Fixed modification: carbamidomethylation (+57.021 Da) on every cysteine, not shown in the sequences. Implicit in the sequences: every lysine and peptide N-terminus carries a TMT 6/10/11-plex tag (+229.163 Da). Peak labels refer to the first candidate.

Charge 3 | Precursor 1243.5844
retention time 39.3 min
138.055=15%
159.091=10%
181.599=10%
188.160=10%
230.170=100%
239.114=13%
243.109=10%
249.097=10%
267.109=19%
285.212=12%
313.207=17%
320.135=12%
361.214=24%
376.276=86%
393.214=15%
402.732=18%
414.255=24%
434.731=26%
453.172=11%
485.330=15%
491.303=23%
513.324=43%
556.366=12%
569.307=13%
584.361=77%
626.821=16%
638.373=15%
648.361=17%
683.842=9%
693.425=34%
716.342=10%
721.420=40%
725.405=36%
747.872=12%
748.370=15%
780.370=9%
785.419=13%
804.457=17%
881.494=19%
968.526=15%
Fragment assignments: y(1) at 376.276, y(2) at 491.303, y(3) at 638.373, y(4) at 725.405, y(6) at 881.494, y(7) at 968.526, b(4) at 648.361, b(5) at 785.419, b(5)++ at 393.214, b(2)-CH4SO at 414.255, b(3)-CH4SO at 513.324, b(4)-CH4SO at 584.361, b(5)-CH4SO at 721.420, int. HEAD at 453.172, W immonium at 159.091, cleaved tag at 230.170
Top hit: M[Oxidation]TVAHM[Oxidation]WFDNQIHEADTTENQSGVSFDK, fairly high, 90%
Modified residues: oxidation on M1 and oxidation on M6
Formula: C155[13C]8H244N40[15N]2O54S2
Mass error: +0.7 ppm
Matched intensity: 60%
Backbone bonds with an ion: 8 of 27
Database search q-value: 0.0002
Neutral mass: 3727.731 Da
Stretches of unproven order: M1-A4, M6-Q21, G23-V24

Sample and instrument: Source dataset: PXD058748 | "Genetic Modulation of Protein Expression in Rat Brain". The sample was prepared from Rattus norvegicus. Experimental condition: material: whole brain. Proteolytic enzyme: trypsin. The instrument in this experiment was Orbitrap Fusion; ions were fragmented by HCD.